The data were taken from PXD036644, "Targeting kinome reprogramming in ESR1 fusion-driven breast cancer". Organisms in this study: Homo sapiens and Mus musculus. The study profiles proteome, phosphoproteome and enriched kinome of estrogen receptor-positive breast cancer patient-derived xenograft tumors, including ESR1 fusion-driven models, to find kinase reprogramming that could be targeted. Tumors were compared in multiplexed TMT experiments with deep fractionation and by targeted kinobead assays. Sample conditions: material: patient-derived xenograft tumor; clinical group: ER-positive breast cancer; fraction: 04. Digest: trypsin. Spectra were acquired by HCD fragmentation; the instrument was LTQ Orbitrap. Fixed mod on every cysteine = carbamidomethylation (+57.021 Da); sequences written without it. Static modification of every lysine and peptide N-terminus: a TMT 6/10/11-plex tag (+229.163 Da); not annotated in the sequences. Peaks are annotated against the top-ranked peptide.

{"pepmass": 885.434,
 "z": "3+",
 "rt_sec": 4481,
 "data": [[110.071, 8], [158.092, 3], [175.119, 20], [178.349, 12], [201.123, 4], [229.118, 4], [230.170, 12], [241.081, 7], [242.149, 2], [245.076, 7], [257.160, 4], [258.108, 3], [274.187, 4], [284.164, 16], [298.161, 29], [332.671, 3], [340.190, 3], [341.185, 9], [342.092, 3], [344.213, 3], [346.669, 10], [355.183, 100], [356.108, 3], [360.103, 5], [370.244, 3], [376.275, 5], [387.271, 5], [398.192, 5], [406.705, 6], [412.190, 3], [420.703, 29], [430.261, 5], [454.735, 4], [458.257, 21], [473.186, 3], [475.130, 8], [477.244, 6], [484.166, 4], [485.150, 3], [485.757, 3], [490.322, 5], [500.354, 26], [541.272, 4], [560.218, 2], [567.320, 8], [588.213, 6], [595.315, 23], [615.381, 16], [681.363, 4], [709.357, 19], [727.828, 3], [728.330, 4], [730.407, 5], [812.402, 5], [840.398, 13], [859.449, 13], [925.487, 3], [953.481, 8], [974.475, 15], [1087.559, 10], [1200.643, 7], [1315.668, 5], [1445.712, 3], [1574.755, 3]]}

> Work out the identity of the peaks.
y1 +R: 175.119
y2 +V: 274.187
y3 +L: 387.271
y4 +I: 500.354
y5 +D: 615.381
y6 +D: 730.407
y7 +E: 859.449
y8 +D: 974.475
y9 +I: 1087.559
y10 +L: 1200.643
y11 +D: 1315.668
b1 +N: 344.213
b2 +N: 458.257
b3 +H: 595.315
b3^2: 298.161
b4 +N: 709.357
b4^2: 355.183
b5 +M: 840.398
b5^2: 420.703
b6 +L: 953.481
b6^2: 477.244
b7^2 +Q: 541.272
b10^2 +EED: 727.828
y1-17: 158.092
y2-17: 257.160
y3-17: 370.244
b4-17^2: 346.669
b5-17^2: 412.190
a2: 430.261
a3: 567.320
a4: 681.363
a5: 812.402
a6: 925.487
internal DL-28: 201.123
internal DL: 229.118
internal LQ: 242.149
internal ED: 245.076
internal QE: 258.108
internal DED-18: 342.092
internal DED: 360.103
internal IDED: 473.186
internal DEDD: 475.130
H immonium: 110.071
whole tag: 230.170
b10^2 M+1: 728.330

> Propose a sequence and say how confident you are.
NNHNMLQEEDLIDEDDILVR 99%

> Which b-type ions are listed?
b1, b2, b3, b4, b5, b6, b7 and b10.

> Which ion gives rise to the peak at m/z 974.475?
m/z 974.475 is labelled y8, which refers to the last 8 residues (DEDDILVR), charge 1+.

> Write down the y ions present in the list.
y1, y2, y3, y4, y5, y6, y7, y8, y9, y10 and y11.